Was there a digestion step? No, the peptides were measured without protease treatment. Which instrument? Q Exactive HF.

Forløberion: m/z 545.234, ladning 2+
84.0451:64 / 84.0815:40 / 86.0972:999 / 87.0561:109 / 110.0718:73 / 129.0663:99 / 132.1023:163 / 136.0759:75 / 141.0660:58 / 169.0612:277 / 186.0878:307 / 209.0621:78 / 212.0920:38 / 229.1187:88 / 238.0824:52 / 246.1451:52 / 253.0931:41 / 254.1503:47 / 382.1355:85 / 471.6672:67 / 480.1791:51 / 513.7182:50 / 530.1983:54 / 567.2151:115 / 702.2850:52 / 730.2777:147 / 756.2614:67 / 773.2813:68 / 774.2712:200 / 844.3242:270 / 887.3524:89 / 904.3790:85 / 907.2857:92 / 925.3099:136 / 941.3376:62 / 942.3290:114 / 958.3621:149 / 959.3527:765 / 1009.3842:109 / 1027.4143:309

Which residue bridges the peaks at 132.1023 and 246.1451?
The spacing comes out at 114.0428. That corresponds to asparagine (N), residue mass 114.0429.

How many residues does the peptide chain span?
9 residues long.

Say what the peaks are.
132.1023 is y1 +L, 246.1451 is y2 +N, 904.3790 is y7, 186.0878 is b2 +GQ, 567.2151 is b5 +EDH, 730.2777 is b6 +Y, 844.3242 is b7 +N, 958.3621 is b8 +N, 229.1187 is y2-NH3, 887.3524 is y7-NH3, 169.0612 is b2-NH3, 941.3376 is b8-NH3, 702.2850 is a6, 253.0931 is int DH, 382.1355 is int EDH, 530.1983 is int DHYN, 84.0451 is imm. E-H2O, 86.0972 is imm. L/I, 87.0561 is imm. N, 110.0718 is imm. H, 136.0759 is imm. Y

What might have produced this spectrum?
#1 GQEDHYNNL (near certain)

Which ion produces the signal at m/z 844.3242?
m/z 844.3242 is labelled b7, which refers to the first 7 residues (GQEDHYN), charge 1+.

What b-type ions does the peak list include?
b2, b5, b6, b7 and b8.

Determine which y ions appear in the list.
y1, y2 and y7.